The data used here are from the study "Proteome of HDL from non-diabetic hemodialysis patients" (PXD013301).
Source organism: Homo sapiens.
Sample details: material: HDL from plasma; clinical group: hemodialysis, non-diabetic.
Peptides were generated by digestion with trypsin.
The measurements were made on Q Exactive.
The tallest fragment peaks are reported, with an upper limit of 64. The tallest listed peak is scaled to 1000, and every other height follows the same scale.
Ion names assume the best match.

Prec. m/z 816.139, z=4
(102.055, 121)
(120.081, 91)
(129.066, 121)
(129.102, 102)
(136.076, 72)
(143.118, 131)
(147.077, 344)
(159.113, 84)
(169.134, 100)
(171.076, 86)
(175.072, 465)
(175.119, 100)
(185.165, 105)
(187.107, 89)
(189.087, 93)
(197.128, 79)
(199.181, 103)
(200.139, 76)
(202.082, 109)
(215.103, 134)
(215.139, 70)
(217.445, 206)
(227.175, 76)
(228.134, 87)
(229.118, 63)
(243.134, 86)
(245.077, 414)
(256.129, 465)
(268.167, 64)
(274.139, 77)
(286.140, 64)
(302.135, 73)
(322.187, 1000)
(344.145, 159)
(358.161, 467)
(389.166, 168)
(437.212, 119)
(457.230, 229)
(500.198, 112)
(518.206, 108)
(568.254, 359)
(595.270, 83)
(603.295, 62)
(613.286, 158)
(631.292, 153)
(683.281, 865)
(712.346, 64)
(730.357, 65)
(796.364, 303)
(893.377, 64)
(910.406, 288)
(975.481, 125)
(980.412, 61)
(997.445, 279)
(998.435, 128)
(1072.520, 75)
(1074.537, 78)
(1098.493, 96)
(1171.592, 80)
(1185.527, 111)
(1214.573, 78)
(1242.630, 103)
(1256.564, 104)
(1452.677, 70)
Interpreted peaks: -
Proposed peptide: unassigned
Precursor neutral mass: 3260.527 Da